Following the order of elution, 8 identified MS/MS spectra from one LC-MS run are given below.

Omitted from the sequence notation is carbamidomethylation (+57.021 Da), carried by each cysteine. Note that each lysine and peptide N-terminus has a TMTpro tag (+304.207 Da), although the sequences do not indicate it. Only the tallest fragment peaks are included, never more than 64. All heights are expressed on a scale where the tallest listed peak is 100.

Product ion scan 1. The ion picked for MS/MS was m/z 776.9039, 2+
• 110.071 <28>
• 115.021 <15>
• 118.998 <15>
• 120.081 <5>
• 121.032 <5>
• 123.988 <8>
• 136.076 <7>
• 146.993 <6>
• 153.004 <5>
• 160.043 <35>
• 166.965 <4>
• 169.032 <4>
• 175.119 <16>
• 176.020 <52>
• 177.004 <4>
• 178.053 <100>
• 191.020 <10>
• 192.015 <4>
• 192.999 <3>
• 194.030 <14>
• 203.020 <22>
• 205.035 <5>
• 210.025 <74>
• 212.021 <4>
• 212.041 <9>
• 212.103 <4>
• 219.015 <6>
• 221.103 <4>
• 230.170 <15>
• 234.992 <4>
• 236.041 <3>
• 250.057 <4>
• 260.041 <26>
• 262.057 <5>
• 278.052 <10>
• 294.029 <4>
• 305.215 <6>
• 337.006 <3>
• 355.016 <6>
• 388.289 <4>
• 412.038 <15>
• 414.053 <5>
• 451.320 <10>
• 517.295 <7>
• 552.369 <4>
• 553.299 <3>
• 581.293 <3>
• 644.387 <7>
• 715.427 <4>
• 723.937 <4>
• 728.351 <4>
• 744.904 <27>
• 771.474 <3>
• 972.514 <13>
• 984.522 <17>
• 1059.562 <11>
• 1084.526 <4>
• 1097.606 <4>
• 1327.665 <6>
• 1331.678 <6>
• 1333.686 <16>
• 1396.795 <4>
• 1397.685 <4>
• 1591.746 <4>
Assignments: y(1)+ (451.320); y(2)+ (552.369); y(3)+ (715.427); y(5)+ (972.514); b(2)+ (581.293); y(6)-NH3+ (1084.526); b(2)-CH4SO+ (517.295); a(2)+ (553.299); precursor-CH4SO++ (744.904); imm Y (136.076); intact tag (305.215)
Suggested sequence: M(ox)EPCYTK
Conf.: high
Chemical formula: C55[13C]14H111N11[15N]4O20S2; Mass error: +0.7 ppm; Backbone bonds with an ion: 4 of 6; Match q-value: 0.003; Protein's organism: Mus musculus

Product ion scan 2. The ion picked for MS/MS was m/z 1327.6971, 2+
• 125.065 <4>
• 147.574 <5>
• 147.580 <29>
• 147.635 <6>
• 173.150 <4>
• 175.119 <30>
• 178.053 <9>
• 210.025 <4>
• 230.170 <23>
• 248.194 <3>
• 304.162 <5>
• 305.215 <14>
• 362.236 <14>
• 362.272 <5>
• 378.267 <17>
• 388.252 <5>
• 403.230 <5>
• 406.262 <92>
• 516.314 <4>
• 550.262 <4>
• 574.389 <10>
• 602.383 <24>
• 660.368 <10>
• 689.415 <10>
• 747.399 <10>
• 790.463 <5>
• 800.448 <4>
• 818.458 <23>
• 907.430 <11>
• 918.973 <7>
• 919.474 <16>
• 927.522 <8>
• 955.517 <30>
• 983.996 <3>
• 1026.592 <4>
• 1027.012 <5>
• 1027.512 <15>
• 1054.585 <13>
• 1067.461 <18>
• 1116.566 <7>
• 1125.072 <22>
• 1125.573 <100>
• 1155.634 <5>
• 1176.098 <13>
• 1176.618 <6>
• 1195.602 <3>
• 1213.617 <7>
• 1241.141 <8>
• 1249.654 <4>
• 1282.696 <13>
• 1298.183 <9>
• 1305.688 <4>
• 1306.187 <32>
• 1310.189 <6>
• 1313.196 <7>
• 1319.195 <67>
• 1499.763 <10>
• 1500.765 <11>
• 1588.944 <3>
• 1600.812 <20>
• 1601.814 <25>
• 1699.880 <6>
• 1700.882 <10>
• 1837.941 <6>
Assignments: y(1)+ (175.119); y(2)+ (304.162); y(3)+ (403.230); y(4)+ (516.314); y(6)+ (660.368); y(7)+ (747.399); y(8)+ (907.430); y(9)+ (1067.461); y(10)+ (1499.763); y(11)+ (1600.812); y(12)+ (1699.880); y(13)++ (918.973); y(15)++ (1027.012); y(17)++ (1125.072); b(1)+ (406.262); b(3)+ (602.383); b(4)+ (689.415); b(5)+ (818.458); b(6)+ (955.517); b(7)+ (1054.585); b(8)+ (1155.634); y(17)-NH3++ (1116.566); b(5)-H2O+ (800.448); a(1)+ (378.267); a(3)+ (574.389); a(5)+ (790.463); a(6)+ (927.522); a(7)+ (1026.592); precursor-NH3++ (1319.195); internal PVSEH (550.262); intact tag (305.215); y(10)+ isotope (1500.765); y(11)+ isotope (1601.814); y(12)+ isotope (1700.882)
Suggested sequence: TPVSEHVTKCCSGSLVER
Conf.: very high
Chemical formula: C99[13C]14H190N28[15N]4O36S2; Mass error: -0.6 ppm; Backbone bonds with an ion: 15 of 17; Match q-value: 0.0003; Protein's organism: Mus musculus

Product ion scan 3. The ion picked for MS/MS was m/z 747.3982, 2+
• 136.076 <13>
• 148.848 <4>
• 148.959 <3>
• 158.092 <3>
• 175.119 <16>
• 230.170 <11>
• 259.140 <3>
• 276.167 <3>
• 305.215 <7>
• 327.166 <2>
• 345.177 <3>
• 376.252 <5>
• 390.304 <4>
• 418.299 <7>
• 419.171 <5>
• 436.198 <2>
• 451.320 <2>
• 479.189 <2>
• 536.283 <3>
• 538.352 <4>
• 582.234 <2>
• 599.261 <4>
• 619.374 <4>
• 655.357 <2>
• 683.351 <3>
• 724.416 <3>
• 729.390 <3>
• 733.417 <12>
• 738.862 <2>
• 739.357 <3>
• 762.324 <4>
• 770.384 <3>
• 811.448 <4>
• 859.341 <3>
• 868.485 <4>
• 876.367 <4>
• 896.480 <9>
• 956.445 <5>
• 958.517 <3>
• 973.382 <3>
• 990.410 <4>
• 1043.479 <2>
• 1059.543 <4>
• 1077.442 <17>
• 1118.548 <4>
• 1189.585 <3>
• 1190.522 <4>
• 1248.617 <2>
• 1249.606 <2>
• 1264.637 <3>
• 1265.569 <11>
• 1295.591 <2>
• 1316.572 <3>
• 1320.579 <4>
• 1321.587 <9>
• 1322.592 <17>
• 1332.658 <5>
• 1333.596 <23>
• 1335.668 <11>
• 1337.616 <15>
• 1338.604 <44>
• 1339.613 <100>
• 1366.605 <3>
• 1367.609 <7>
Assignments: y(1)+ (451.320); y(2)+ (538.352); y(4)+ (724.416); y(5)+ (811.448); y(6)+ (958.517); y(7)+ (1118.548); b(1)+ (376.252); b(2)+ (536.283); b(3)+ (683.351); b(4)+ (770.384); b(6)+ (956.445); b(7)+ (1043.479); a(3)+ (655.357); intact tag (305.215)
Suggested sequence: ACFSGESK
Conf.: high
Chemical formula: C52[13C]14H106N12[15N]4O20S; Mass error: -1.5 ppm; Backbone bonds with an ion: 6 of 7; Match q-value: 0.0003; Protein's organism: Mus musculus

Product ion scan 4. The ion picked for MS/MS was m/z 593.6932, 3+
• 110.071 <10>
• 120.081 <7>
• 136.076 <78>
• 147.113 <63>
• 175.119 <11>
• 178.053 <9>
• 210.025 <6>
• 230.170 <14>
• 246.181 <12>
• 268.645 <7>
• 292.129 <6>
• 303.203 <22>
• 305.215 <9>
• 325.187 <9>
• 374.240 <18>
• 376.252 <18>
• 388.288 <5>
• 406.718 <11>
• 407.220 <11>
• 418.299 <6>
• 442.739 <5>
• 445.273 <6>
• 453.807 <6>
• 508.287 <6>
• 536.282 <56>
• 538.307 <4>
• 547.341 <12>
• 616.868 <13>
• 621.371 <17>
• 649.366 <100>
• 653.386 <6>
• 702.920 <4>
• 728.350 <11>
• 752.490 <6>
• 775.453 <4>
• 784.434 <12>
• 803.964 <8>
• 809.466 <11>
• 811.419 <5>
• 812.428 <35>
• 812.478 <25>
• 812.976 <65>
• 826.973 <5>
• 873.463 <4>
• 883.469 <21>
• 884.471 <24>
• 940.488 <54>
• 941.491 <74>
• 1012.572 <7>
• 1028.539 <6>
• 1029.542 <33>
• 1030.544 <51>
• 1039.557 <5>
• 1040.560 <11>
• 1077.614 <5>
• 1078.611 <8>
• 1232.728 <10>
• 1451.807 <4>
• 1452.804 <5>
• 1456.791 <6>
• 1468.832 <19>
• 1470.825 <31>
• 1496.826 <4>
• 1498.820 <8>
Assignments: y(1)+ (175.119); y(5)++ (453.807); y(8)+ (1232.728); y(8)++ (616.868); b(1)+ (418.299); b(2)+ (547.341); b(5)+ (873.463); b(6)++ (653.386); b(7)++ (702.920); intact tag (305.215)
Suggested sequence: LEPNDKVVTR
Conf.: high
Chemical formula: C66[13C]14H137N17[15N]4O23; Mass error: +1.7 ppm; Backbone bonds with an ion: 6 of 9; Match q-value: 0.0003; Protein's organism: Mus musculus

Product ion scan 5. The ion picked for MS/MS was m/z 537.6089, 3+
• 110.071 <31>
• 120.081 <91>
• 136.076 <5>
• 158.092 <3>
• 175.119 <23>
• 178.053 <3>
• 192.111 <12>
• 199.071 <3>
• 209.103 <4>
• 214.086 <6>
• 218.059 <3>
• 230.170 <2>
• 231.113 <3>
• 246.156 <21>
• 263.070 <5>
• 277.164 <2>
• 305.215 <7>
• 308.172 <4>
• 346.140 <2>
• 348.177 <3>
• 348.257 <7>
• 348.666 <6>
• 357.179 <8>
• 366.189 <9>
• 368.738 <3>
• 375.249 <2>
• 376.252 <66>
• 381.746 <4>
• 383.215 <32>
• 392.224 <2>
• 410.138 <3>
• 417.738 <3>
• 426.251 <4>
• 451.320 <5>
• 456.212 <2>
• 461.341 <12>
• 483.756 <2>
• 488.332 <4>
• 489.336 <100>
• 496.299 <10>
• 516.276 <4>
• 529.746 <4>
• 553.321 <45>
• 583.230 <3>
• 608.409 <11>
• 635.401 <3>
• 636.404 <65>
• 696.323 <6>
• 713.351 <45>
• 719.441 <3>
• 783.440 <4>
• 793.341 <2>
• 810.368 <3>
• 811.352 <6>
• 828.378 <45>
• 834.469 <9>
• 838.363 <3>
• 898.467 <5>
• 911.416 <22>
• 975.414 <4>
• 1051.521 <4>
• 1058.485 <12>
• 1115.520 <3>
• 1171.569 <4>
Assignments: y(1)+ (175.119); y(2)+ (246.156); y(3)+ (383.215); y(3)++ (192.111); y(4)+ (496.299); y(5)+ (553.321); y(5)++ (277.164); y(6)+ (713.351); y(6)++ (357.179); y(7)+ (828.378); y(8)+ (975.414); b(1)+ (376.252); b(2)+ (489.336); b(3)+ (636.404); b(4)+ (783.440); b(5)+ (898.467); b(7)+ (1115.520); y(1)-NH3+ (158.092); y(3)-NH3+ (366.189); y(6)-NH3+ (696.323); y(6)-NH3++ (348.666); y(7)-H2O+ (810.368); y(7)-NH3+ (811.352); y(8)-CH4SO+ (911.416); y(9)-CH4SO+ (1058.485); y(10)-CH4SO+ (1171.569); b(4)-CH4SO+ (719.441); b(5)-CH4SO+ (834.469); b(7)-CH4SO+ (1051.521); a(1)+ (348.257); a(2)+ (461.341); a(3)+ (608.409); precursor-CH4SO+++ (516.276); internal HA (209.103); internal CG (218.059); internal M(ox)D (263.070); internal GIH (308.172); internal FM(ox)D (410.138); imm H (110.071); imm F (120.081); intact tag (305.215)
Suggested sequence: AIFM(ox)DCGIHAR
Conf.: very high
Chemical formula: C63[13C]7H112N18[15N]2O19S2; Mass error: +1.2 ppm; Backbone bonds with an ion: 10 of 10; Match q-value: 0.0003; Protein's organism: Mus musculus

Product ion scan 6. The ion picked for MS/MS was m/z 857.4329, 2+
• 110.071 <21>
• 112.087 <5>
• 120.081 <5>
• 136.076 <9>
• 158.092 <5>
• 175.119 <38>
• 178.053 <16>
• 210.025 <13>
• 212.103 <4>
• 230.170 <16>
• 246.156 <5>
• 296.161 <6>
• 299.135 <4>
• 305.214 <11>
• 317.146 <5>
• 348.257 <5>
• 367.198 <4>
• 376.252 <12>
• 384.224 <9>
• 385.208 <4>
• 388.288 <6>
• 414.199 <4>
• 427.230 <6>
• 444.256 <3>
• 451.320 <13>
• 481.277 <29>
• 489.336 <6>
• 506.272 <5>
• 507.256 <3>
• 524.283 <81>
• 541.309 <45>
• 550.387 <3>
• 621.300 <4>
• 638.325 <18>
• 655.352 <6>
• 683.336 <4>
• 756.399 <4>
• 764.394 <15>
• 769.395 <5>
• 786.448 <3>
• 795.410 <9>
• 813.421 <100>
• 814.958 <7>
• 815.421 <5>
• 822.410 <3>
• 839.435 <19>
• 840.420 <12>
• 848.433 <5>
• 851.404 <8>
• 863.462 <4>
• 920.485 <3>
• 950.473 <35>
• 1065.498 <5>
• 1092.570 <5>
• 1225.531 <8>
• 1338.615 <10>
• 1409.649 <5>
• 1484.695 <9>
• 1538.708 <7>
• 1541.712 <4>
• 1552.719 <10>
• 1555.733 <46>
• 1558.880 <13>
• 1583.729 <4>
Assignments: y(1)+ (175.119); y(8)+ (851.404); y(9)+ (950.473); y(10)+ (1065.498); y(11)+ (1225.531); y(12)+ (1338.615); b(1)+ (376.252); b(2)+ (489.336); b(4)+ (764.394); b(5)+ (863.462); b(6)+ (920.485); b(8)+ (1092.570); y(1)-NH3+ (158.092); a(1)+ (348.257); precursor-H2O++ (848.433); imm R-NH3 (112.087); intact tag (305.214)
Suggested sequence: ALCDVGTAISCSR
Conf.: very high
Chemical formula: C63[13C]7H121N19[15N]2O24S2; Mass error: +0.1 ppm; Backbone bonds with an ion: 8 of 12; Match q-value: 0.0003; Protein's organism: Mus musculus

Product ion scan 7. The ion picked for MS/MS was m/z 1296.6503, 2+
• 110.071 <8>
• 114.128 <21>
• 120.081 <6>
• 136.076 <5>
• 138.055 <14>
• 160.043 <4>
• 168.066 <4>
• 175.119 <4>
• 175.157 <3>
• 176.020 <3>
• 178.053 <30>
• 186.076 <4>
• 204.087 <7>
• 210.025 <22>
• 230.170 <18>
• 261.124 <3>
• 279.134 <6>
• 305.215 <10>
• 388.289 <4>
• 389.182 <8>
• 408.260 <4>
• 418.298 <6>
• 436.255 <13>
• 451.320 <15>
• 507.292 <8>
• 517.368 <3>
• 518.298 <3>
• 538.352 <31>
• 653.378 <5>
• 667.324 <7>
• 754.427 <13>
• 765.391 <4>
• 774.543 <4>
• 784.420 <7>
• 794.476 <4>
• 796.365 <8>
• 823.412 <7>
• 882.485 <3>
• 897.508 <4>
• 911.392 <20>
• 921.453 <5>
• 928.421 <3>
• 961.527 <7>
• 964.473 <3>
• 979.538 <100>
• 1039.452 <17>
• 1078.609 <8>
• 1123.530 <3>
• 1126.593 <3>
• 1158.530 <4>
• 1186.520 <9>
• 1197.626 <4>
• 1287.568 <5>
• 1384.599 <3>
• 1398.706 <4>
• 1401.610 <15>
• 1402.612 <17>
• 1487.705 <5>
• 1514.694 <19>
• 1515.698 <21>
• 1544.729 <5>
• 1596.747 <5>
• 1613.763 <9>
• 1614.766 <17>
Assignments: y(1)+ (451.320); y(2)+ (538.352); y(3)+ (653.378); y(4)+ (754.427); y(5)+ (882.485); y(6)+ (979.538); y(7)+ (1078.609); b(1)+ (436.255); b(2)+ (507.292); b(3)+ (667.324); b(4)+ (796.365); b(5)+ (911.392); b(6)+ (1039.452); b(7)+ (1186.520); b(8)+ (1287.568); b(9)+ (1401.610); b(10)+ (1514.694); b(11)+ (1613.763); y(6)-H2O+ (961.527); b(11)-NH3+ (1596.747); a(1)+ (408.260); a(7)+ (1158.530); imm F (120.081); intact tag (305.215); b(9)+ isotope (1402.612); b(10)+ isotope (1515.698)
Suggested sequence: MACEDQFTNLVPQTDSK
Conf.: very high
Chemical formula: C98[13C]14H180N24[15N]4O37S2; Mass error: +0.1 ppm; Backbone bonds with an ion: 16 of 16; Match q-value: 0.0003; Protein's organism: Mus musculus

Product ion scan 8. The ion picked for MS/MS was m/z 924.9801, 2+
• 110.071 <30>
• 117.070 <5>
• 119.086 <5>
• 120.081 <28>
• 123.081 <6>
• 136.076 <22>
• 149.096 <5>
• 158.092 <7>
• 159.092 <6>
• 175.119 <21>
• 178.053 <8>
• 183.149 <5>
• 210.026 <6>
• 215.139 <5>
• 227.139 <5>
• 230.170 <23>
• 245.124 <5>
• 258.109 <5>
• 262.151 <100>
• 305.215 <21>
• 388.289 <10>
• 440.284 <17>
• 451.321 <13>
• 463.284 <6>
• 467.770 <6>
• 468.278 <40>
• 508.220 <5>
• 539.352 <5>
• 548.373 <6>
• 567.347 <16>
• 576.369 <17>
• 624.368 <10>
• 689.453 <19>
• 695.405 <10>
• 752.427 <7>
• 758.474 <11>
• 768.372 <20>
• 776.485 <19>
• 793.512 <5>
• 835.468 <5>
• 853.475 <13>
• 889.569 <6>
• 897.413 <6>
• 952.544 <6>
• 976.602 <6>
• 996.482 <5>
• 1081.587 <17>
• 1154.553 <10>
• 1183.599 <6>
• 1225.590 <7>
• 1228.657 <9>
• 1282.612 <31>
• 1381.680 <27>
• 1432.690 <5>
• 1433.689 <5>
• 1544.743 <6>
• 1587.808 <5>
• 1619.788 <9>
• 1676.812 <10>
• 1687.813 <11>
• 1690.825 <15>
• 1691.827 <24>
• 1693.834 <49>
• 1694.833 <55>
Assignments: y(1)+ (175.119); y(2)+ (262.151); y(4)+ (508.220); y(6)+ (768.372); y(7)+ (897.413); y(8)+ (996.482); y(10)+ (1154.553); y(11)+ (1225.590); y(12)+ (1282.612); y(13)+ (1381.680); b(1)+ (468.278); b(2)+ (567.347); b(3)+ (624.368); b(4)+ (695.405); b(5)+ (752.427); b(6)+ (853.475); b(7)+ (952.544); b(8)+ (1081.587); b(9)+ (1228.657); b(12)+ (1587.808); y(1)-NH3+ (158.092); y(2)-NH3+ (245.124); b(6)-H2O+ (835.468); a(1)+ (440.284); a(2)+ (539.352); imm F (120.081); imm Y (136.076); intact tag (305.215)
Suggested sequence: YVGAGTVEFIMDSR
Conf.: very high
Chemical formula: C76[13C]7H130N18[15N]2O25S; Mass error: +2.4 ppm; Backbone bonds with an ion: 12 of 13; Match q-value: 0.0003; Protein's organism: Mus musculus

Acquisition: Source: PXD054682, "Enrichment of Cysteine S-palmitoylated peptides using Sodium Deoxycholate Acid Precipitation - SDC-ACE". Species in the dataset: Acyrthosiphon pisum and Mus musculus. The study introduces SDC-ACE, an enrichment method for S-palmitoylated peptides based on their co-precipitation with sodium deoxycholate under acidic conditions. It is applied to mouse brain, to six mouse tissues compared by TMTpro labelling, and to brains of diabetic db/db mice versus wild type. Sample details: material: tissue membrane protein fraction (pooled TMT mix of six tissues); tmt channels: kidney, heart, brain, liver, brown adipose tissue, white adipose tissue (2 replicates each), tissue mixture; extract: SDC-ACE enriched de-palmitoylated peptides; method: TMTpro labelling, high pH RP fractionation, Orbitrap Exploris 480, HCD; fraction: high pH fraction 05. The digesting enzyme was trypsin. Ion dissociation was performed by HCD.